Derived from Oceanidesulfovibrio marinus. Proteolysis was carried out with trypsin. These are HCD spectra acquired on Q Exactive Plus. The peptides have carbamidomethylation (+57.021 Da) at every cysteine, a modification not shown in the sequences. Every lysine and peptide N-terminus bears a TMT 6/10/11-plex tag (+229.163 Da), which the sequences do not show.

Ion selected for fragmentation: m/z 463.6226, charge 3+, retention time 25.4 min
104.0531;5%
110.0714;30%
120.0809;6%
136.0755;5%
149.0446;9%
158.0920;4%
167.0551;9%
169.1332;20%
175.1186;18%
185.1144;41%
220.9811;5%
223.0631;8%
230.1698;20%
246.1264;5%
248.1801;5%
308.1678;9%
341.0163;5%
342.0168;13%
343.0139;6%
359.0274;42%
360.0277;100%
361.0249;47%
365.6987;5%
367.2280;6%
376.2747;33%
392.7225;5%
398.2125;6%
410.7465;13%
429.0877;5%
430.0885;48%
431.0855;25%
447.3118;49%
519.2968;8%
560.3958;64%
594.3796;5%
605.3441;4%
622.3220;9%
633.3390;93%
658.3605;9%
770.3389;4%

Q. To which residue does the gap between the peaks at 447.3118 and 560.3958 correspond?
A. Subtraction gives 113.0840, which matches the residue mass of leucine or isoleucine (L/I) (113.0841).

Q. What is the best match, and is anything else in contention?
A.
1. STTNPVIAK, probability 99%

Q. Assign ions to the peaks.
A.
376.2747: y1
447.3118: y2
560.3958: y3
519.2968: b3
633.3390: b4
605.3441: a4
230.1698: cleaved tag

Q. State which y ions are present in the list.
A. y1, y2 and y3.

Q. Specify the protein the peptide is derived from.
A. HAMP domain-containing protein (E8L03_10470, A0ABX6NFI5), residues 196 to 204 (not unique: other genes encoding it, 1).